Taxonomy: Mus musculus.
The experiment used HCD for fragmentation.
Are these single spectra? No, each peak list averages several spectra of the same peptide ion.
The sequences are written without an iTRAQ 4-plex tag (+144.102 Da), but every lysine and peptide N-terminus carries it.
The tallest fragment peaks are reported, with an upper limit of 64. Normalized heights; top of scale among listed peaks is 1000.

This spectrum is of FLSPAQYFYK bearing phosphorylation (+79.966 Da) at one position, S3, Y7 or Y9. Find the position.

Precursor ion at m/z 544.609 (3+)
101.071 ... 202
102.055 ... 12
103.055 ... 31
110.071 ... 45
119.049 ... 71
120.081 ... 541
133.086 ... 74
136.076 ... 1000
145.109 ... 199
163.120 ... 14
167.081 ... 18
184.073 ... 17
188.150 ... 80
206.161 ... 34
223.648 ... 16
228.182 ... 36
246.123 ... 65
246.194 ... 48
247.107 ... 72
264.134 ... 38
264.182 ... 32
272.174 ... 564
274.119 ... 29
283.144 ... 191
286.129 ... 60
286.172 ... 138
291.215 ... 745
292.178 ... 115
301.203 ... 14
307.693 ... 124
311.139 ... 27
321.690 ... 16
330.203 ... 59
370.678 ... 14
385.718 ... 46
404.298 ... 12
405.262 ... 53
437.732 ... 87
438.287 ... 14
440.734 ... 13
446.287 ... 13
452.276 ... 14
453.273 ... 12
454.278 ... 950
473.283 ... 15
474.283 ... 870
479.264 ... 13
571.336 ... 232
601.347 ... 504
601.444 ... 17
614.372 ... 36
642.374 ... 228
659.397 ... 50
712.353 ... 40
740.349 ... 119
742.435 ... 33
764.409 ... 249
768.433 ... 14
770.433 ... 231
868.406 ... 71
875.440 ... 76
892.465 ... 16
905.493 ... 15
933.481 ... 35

Judged by b5 at 740.349, y4 at 764.409 and b6 at 868.406, the fit is to S3 and not to Y7. A fit to y2 at 454.278, y3 at 601.347 and y4 at 764.409 is obtained with S3 and not with Y9. The answer is S3, corresponding to FLS(+79.97)PAQYFYK.

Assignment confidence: almost certain
Assignments: 101.07 (imm(Q)) | 120.08 (imm(F)) | 136.08 (imm(Y)) | 145.11 (whole tag) | 264.18 (a1) | 283.14 (int(YF-CO)) | 291.22 (y1) | 292.18 (b1) | 311.14 (int(YF)) | 405.26 (b2) | 454.28 (y2) | 474.28 (b3-H3PO4) | 571.34 (b4-H3PO4) | 601.35 (y3) | 642.37 (b5-H3PO4) | 712.35 (a5) | 740.35 (b5) | 764.41 (y4) | 770.43 (b6-H3PO4) | 868.41 (b6) | 875.44 (y5-NH3) | 892.47 (y5)